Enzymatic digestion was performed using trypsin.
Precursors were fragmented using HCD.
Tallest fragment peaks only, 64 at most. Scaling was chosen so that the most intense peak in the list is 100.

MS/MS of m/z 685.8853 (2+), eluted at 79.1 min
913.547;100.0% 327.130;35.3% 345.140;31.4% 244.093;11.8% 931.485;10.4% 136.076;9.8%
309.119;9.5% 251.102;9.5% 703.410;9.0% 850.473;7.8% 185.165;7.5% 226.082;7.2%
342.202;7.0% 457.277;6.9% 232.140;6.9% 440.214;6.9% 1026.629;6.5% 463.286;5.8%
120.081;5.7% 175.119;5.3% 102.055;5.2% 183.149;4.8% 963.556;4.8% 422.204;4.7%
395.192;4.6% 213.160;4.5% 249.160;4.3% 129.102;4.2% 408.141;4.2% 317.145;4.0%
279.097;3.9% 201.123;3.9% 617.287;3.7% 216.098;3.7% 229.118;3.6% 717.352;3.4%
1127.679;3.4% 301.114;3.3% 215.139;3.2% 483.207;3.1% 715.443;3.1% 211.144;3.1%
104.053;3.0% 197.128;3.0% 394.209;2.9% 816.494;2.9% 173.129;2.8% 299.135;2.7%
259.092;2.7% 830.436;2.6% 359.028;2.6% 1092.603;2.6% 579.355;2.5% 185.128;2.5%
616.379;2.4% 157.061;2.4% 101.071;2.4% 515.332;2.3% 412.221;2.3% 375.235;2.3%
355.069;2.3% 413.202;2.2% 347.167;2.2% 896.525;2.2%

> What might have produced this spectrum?
[+42.0106]-SNTLPISLQSIR
Reliability: 99%

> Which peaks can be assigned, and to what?
imm Q at 101.071, a1+ at 102.055, int. IS-CO at 173.129, y1+ at 175.119, int. LP-CO at 183.149, int. TL-H2O at 197.128, int. IS at 201.123, int. LP at 211.144, int. TL at 215.139, a2+ at 216.098, b2-H2O+ at 226.082, b2+ at 244.093, a3+ at 317.145, b3-H2O+ at 327.130, b3+ at 345.140, y3+ at 375.235, b4-H2O+ at 440.214, y8++ at 457.277, y5+ at 616.379, y6+ at 703.410, y7+ at 816.494, b8-H2O+ at 850.473, y8-NH3+ at 896.525, y8+ at 913.547, y9+ at 1026.629, y10+ at 1127.679

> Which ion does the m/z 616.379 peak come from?
The peak at m/z 616.379 belongs to y5+, i.e. the last 5 residues (LQSIR), charge 1+.

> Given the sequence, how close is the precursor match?
Error in ppm: -0.4 (calculated m/z 685.8855).